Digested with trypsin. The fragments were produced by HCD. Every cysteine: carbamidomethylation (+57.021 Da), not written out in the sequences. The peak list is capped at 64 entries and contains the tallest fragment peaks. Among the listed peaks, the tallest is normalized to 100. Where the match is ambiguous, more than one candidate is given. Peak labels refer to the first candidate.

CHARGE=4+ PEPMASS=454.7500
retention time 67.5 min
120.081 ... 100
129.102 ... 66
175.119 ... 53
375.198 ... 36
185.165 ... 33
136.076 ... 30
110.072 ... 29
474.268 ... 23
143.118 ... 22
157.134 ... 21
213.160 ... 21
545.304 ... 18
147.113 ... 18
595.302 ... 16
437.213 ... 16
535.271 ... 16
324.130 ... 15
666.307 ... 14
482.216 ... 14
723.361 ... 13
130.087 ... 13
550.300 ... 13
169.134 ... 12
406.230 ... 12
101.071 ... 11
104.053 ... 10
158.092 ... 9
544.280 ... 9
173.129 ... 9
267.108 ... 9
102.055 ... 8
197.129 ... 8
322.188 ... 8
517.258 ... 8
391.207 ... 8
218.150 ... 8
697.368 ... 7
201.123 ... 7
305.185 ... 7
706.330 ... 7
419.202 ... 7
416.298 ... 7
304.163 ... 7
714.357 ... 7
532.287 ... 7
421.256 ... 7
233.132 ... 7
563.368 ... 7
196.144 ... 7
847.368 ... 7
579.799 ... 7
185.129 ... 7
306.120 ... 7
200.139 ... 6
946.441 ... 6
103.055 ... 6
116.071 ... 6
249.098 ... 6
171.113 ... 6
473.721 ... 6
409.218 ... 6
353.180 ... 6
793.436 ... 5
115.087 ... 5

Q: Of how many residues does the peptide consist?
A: 17 residues in total.

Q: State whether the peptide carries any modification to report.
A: No, there is none to report.

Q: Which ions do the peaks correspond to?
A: y1 (175.119), y2 (304.163), y3 (375.198), y4 (474.268), y5 (545.304), b2 (213.160), b10^2 (544.280), b11^2 (579.799), y1-NH3 (158.092), a2 (185.165), immonium E (102.055), immonium H (110.072)

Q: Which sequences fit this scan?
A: VLVSLGHHDEALAVAER, 99%

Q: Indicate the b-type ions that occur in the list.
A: b2, b10 and b11.

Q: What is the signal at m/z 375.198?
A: Peak m/z 375.198 -> y3: the last 3 residues (AER), charge 1+.

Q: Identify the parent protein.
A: Tetratricopeptide repeat protein 28 (TTC28, Q96AY4), residues 1178 to 1194.